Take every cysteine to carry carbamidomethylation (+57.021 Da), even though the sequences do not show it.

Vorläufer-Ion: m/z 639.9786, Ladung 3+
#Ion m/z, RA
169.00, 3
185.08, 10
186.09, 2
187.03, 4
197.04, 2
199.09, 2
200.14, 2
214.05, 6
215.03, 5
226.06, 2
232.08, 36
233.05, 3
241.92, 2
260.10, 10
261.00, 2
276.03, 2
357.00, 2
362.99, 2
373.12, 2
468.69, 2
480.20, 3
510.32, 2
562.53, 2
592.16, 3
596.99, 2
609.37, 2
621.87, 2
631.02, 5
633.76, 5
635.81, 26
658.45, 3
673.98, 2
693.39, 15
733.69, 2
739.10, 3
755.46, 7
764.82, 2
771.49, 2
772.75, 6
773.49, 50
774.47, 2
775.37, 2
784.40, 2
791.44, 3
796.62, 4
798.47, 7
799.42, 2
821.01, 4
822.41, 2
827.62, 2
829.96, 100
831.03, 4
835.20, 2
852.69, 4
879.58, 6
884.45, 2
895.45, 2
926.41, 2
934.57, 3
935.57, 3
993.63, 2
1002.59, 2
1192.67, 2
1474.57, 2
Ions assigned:
185.08,y1
658.45,y5
755.46,y6
635.81,y10++
693.39,y11++
773.49,y12++
829.96,y13++
879.58,y14++
260.10,b2
631.02,b10++
821.01,y13-H2O++
232.08,a2
Rank 1: CVICDSYVR[+10.0083]PCTLVR[+10.0083], probability 0.99
Monoisotopic mass: 1916.9174 Da | Error: -1.8 ppm | Intensity explained: 67% | Protein: PHD finger-like domain-containing protein 5A (PHF5A, Q7RTV0) | Position in protein: 30-44 | Residues the ladder does not order: S6-R9, C11-V14

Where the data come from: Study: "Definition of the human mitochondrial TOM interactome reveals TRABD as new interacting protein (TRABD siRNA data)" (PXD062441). This one is from Homo sapiens. Conditions of this sample: strain: HEK293 Flp-In T-REx; material: whole cell lysate; medium: SILAC DMEM high glucose with 10% dialyzed FBS; time: 72 h after siRNA transfection; silac mix: TRABD siRNA versus non-targeting siRNA. For digestion, trypsin was used. The instrument was Orbitrap Ascend, and the fragmentation method was HCD. Fragment m/z values are accurate only to about 0.5.